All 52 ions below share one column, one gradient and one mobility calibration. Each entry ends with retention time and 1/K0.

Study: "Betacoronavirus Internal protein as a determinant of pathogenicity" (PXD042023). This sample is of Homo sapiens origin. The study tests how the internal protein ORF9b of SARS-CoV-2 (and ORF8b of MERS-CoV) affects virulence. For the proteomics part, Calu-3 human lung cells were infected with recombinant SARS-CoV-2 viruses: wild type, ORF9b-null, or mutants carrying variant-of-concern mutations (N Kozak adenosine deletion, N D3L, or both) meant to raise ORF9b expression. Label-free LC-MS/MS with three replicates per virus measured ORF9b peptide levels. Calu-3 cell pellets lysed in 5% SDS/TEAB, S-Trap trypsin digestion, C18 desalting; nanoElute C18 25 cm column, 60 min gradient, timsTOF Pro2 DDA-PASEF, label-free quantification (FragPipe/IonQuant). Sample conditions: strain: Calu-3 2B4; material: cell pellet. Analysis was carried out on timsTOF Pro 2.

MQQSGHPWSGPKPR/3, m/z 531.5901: 11.8 min, 1/K0 0.843
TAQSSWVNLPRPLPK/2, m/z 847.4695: 35.3 min, 1/K0 1.157
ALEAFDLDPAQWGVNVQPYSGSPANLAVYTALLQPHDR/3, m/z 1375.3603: 55.3 min, 1/K0 1.237
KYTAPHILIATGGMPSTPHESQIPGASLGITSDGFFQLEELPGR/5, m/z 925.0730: 48.3 min, 1/K0 1.196
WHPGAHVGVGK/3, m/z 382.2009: 12.8 min, 1/K0 0.756
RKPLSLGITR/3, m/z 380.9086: 15.7 min, 1/K0 0.733
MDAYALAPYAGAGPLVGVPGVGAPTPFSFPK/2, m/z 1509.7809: 54.3 min, 1/K0 1.459
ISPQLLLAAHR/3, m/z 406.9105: 31.6 min, 1/K0 0.748
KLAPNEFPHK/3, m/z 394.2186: 13.2 min, 1/K0 0.734
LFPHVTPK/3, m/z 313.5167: 19.9 min, 1/K0 0.705
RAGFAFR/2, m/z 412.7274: 14.8 min, 1/K0 0.772
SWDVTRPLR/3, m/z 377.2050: 26.5 min, 1/K0 0.759
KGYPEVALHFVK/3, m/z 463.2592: 28.8 min, 1/K0 0.812
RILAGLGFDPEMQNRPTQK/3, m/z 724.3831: 32.9 min, 1/K0 0.970
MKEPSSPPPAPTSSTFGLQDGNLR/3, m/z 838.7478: 34.2 min, 1/K0 0.994
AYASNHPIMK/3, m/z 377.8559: 11.3 min, 1/K0 0.745
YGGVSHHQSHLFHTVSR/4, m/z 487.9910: 11.9 min, 1/K0 0.819
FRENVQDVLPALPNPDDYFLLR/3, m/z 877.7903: 51.6 min, 1/K0 1.002
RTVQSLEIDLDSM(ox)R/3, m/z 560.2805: 30.3 min, 1/K0 0.865
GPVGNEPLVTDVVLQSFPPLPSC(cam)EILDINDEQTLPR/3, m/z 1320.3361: 56.6 min, 1/K0 1.208
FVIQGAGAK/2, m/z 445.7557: 20.0 min, 1/K0 0.808
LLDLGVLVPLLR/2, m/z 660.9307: 56.3 min, 1/K0 0.978
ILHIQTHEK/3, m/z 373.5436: 10.1 min, 1/K0 0.706
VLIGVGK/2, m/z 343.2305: 21.2 min, 1/K0 0.724
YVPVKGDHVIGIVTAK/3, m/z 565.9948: 27.4 min, 1/K0 0.902
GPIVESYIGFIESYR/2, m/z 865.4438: 50.5 min, 1/K0 1.101
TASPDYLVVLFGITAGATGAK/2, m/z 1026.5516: 55.5 min, 1/K0 1.196
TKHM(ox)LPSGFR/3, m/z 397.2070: 11.8 min, 1/K0 0.758
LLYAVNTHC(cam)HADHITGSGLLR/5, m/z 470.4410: 29.8 min, 1/K0 0.831
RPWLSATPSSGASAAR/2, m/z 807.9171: 21.8 min, 1/K0 1.048
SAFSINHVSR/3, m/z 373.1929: 17.7 min, 1/K0 0.751
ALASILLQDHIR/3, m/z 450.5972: 37.5 min, 1/K0 0.793
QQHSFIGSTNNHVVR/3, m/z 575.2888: 14.7 min, 1/K0 0.880
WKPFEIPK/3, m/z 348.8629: 32.6 min, 1/K0 0.725
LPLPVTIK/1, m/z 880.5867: 38.6 min, 1/K0 1.189
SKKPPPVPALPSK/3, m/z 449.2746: 16.7 min, 1/K0 0.852
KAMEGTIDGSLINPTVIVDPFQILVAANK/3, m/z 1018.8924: 56.2 min, 1/K0 1.062
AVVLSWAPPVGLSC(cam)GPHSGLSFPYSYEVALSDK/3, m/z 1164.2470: 51.8 min, 1/K0 1.165
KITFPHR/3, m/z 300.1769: 11.6 min, 1/K0 0.677
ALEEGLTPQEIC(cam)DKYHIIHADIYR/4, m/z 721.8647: 39.6 min, 1/K0 1.014
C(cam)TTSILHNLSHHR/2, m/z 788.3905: 14.4 min, 1/K0 1.076
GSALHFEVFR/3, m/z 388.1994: 33.2 min, 1/K0 0.747
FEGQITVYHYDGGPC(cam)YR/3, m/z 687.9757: 32.9 min, 1/K0 0.885
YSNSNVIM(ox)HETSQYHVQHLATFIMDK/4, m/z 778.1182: 36.8 min, 1/K0 0.976
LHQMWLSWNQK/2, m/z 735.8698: 34.9 min, 1/K0 1.037
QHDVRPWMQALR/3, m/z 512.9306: 26.2 min, 1/K0 0.829
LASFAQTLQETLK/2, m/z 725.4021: 43.8 min, 1/K0 1.042
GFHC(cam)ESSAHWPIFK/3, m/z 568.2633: 30.1 min, 1/K0 0.900
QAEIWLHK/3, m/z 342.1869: 20.4 min, 1/K0 0.696
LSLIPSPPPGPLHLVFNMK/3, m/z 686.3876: 51.1 min, 1/K0 0.877
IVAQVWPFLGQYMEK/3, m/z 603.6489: 51.2 min, 1/K0 0.886
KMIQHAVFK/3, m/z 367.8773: 11.3 min, 1/K0 0.724